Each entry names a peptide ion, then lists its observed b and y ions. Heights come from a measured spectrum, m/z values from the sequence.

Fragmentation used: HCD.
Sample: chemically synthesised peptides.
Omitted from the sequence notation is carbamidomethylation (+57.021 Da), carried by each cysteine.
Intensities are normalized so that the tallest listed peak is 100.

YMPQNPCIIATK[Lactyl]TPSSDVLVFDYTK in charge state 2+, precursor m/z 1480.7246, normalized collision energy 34
147.1128	16	y1
248.1605	29	y2
411.2238	37	y3
526.2507	29	y4
634.2654	15	b5
673.3192	91	y5
772.3876	56	y6
885.4716	37	y7
984.5400	31	y8
1370.6838	100	y12
1399.1930	100	y24^2+
1471.7314	41	y13
1671.8475	29	y14
1772.8953	19	y15
1843.9324	24	y16

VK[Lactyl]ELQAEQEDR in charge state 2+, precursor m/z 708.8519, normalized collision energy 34
175.1190	23	y1
290.1459	7	y2
300.1918	41	b2
419.1885	5	y3
429.2344	32	b3
438.1963	1	y7^2+
494.7383	1	y8^2+
542.3184	4	b4
547.2471	12	y4
621.7961	1	b10^2+
659.3177	3	y10^2+
670.3770	1	b5
676.2897	16	y5
741.4141	1	b6
747.3268	40	y6
870.4567	4	b7
875.3854	36	y7
988.4694	55	y8
998.5153	2	b8
1117.5120	100	y9
1127.5579	2	b9
1317.6281	6	y10

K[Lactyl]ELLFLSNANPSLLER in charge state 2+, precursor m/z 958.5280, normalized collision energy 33
175.1190	40	y1
304.1616	9	y2
330.1660	74	b2
417.2456	9	y3
443.2500	100	b3
530.3297	4	y4
556.3341	12	b4
617.3617	5	y5
703.4025	7	b5
714.4145	42	y6
816.4866	3	b6
828.4574	20	y7
899.4945	22	y8
1013.5374	26	y9
1100.5695	92	y10
1213.6536	73	y11
1360.7219	74	y12
1473.8060	30	y13
1586.8900	14	y14
1715.9326	3	y15

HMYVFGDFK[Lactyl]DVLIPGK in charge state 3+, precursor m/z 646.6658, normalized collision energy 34
147.1128	13	y1
204.1343	20	y2
269.1067	12	b2
301.1870	100	y3
414.2711	7	y4
432.1700	10	b3
527.3552	3	y5
531.2384	17	b4
678.3068	8	b5
735.3283	2	b6
741.4505	7	y7
850.3552	14	b7
997.4236	16	b8
1197.5398	3	b9
1312.5667	16	b10
1411.6351	7	b11

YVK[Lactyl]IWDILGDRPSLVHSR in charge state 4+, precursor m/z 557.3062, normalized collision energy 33
175.1190	9	y1
200.1086	4	y3^2+
262.1510	5	y2
263.1390	6	b2
317.8543	2	y8^3+
399.2099	13	y3
412.8984	8	y11^3+
463.2551	45	b3
476.2778	23	y8^2+
498.2783	4	y4
533.7913	2	y9^2+
562.3020	100	y10^2+
576.3392	12	b4
618.8440	99	y11^2+
675.3860	38	y12^2+
732.8995	58	y13^2+
762.4185	2	b5
795.4471	12	y7
825.9391	64	y14^2+
877.4454	6	b6
882.4812	15	y15^2+
990.5295	3	b7

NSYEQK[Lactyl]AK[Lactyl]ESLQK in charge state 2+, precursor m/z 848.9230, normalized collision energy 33
147.1128	24	y1
202.0822	40	b2
275.1714	27	y2
365.1456	49	b3
388.2554	19	y3
475.2875	58	y4
494.1881	12	b4
602.3326	7	y9^2+
604.3301	45	y5
804.4462	64	y6
822.3628	4	b6
875.4833	100	y7
1075.5994	65	y8
1203.6580	33	y9
1309.5907	5	b10
1332.7006	44	y10
1495.7639	9	y11

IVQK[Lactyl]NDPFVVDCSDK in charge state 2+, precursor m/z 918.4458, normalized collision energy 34
147.1128	71	y1
213.1598	81	b2
262.1397	22	y2
341.2183	100	b3
349.1718	62	y3
541.3344	45	b4
770.4043	27	b6

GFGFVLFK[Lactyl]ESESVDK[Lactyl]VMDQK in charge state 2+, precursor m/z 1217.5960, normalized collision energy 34
147.1128	11	y1
205.0972	73	b2
262.1186	100	b3
275.1714	55	y2
390.1983	48	y3
409.1870	36	b4
508.2554	41	b5
521.2388	86	y4
620.3073	41	y5
820.4233	54	y6
935.4503	49	y7
1121.5507	28	y9
1337.6254	36	y11
1466.6680	26	y12

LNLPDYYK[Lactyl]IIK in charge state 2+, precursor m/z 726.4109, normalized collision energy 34
147.1128	8	y1
228.1343	100	b2
260.1969	5	y2
341.2183	6	b3
373.2809	4	y3
556.3054	16	y8^2+
573.3970	9	y4
612.8474	1	y9^2+
736.4603	8	y5
899.5237	14	y6
1014.5506	15	y7
1111.6034	67	y8
1224.6875	7	y9
1338.7303	1	y10

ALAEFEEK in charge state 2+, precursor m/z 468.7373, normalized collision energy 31
147.1128	17	y1
185.1284	62	b2
256.1656	8	b3
276.1554	19	y2
385.2082	1	b4
405.1980	7	y3
433.2187	5	y7^2+
532.2766	1	b5
552.2664	24	y4
681.3090	24	y5
752.3461	100	y6
865.4302	7	y7